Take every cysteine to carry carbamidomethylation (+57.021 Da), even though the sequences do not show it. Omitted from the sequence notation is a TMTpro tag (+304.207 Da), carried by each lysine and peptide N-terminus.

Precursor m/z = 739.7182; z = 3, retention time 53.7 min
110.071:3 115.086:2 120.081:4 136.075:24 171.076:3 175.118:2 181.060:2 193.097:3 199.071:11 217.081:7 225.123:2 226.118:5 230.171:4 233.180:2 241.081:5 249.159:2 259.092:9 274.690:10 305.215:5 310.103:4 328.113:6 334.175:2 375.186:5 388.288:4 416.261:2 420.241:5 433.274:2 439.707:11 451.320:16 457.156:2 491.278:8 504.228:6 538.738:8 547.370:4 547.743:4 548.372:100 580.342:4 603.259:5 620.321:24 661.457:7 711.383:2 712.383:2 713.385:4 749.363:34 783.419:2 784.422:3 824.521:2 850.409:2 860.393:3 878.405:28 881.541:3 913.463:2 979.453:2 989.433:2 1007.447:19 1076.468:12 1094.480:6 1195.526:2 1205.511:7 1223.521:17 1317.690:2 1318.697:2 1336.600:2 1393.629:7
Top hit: DAEEEESELGYIPK
Posterior probability: 99%
PTMs: only the fixed ones; Backbone bonds with an ion: 13 of 13; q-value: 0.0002; Stretches of unproven order: none
Peak labels:
136.08: immonium Y
199.07: internal ES-H2O
217.08: internal ES
241.08: internal EE-H2O
259.09: internal EE
274.69: y2 2+
305.22: cleaved tag
334.18: internal LGY
420.24: b1
451.32: y1
491.28: b2
548.37: y2
620.32: b3
661.46: y3
749.36: b4
824.52: y4
850.41: a5
860.39: b5-H2O
878.41: b5
881.54: y5
979.45: a6
989.43: b6-H2O
1007.45: b6
1076.47: b7-H2O
1094.48: b7
1195.53: a8
1205.51: b8-H2O
1223.52: b8
1336.60: b9
1393.63: b10

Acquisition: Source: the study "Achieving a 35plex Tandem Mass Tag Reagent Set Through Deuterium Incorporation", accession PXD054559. Derived from Homo sapiens. The peptides result from digestion with trypsin. MS/MS fragmentation: HCD.